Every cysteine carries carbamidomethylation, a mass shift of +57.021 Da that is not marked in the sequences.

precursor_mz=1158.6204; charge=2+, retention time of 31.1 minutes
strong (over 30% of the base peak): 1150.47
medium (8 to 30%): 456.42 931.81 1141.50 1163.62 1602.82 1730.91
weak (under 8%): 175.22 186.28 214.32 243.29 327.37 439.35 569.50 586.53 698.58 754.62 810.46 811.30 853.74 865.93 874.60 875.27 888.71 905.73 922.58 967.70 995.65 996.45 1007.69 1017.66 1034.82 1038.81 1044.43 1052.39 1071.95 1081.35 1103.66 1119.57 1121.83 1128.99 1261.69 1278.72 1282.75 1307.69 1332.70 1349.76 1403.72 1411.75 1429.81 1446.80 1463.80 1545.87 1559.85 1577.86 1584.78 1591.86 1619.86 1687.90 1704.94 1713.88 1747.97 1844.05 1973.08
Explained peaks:
175.22: y1
586.53: y5
905.73: y7
1034.82: y8
1163.62: y9
1349.76: y11
1463.80: y12
1619.86: y14
810.46: y14(2+)
1747.97: y15
874.60: y15(2+)
1052.39: y18(2+)
214.32: b2
327.37: b3
456.42: b4
754.62: b7
853.74: b8
1038.81: b10
1411.75: b13
1730.91: b15
1261.69: y10-NH3
1332.70: y11-NH3
1446.80: y12-NH3
1545.87: y13-NH3
1602.82: y14-NH3
1844.05: y16-NH3
Best candidate: NVLEIKGVNADEEYRGQLLR
How sure: 99%
Not ruled out: none close
Modified residues: none; Mass error: +1.2 ppm; Share of listed intensity explained: 40%; Backbone bonds with an ion: 14 of 19; Neutral mass: 2315.226 Da; Order taken from the database: N1-V2, Y14-R15, G16-L19

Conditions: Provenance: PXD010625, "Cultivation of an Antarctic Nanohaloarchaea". Recorded for this sample: run type: fraction series; organism: Candidatus Nanohaloarchaeum antarcticus with Halorubrum lacusprofundi (enrichment co-culture); material: cells (whole cell protein extract); extract: SDS-PAGE gel slice, in-gel trypsin digest; fraction: gel slice below 52 kDa. The peptides result from digestion with trypsin. Instrument for these spectra: Orbitrap Fusion Lumos. Low-resolution MS/MS; allow 0.5 m/z on fragment masses.